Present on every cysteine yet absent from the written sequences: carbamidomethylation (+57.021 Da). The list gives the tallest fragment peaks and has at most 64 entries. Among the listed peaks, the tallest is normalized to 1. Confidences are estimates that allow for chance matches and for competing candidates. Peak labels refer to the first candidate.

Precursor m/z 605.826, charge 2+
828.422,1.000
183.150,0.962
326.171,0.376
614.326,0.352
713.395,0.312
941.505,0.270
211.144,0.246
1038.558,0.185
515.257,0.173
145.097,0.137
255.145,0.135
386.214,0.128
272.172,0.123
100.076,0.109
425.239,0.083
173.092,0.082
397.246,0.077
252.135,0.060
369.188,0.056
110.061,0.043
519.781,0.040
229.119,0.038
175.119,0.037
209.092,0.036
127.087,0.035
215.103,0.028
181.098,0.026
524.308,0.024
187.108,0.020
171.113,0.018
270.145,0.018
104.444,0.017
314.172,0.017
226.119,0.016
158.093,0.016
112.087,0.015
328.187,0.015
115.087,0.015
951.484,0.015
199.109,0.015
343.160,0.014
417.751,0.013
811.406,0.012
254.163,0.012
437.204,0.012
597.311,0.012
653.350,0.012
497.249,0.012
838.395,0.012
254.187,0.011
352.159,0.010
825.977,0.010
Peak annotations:
mz,ion
175.119,y1+ +R
272.172,y2+ +P
386.214,y3+ +N
515.257,y4+ +E
614.326,y5+ +V
713.395,y6+ +V
828.422,y7+ +D
941.505,y8+ +I
1038.558,y9+ +P
519.781,y9++
173.092,b2+ +AT
270.145,b3+ +P
158.093,y1-NH3+
254.163,y2-H2O+
255.145,y2-NH3+
369.188,y3-NH3+
497.249,y4-H2O+
252.135,b3-H2O+
145.097,a2+
597.311,prec-NH3++
171.113,int. TP-CO
181.098,int. TP-H2O
183.150,int. PI-CO
187.108,int. DV-CO
199.109,int. TP
211.144,int. PI
215.103,int. DV
229.119,int. ID
314.172,int. DVV
326.171,int. PID
328.187,int. IDV
343.160,int. VEN
425.239,int. PIDV
524.308,int. PIDVV
653.350,int. PIDVVE
112.087,R-NH3 immonium
Leading candidate: ATPIDVVENPR, very strong
Modified residues: none | Chemical formula: C52H87N15O18 | Cleavages seen: 9 of 10 | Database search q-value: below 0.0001 | Species: Bordetella bronchiseptica | Measured neutral mass: 1209.637 Da | Order not fixed by the main ion series: A1-T2

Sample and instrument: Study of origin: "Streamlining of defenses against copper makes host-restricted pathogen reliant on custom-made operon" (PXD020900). The analysed material came from Bordetella bronchiseptica. The enzyme used for digestion was trypsin. Instrument for these spectra: Q Exactive.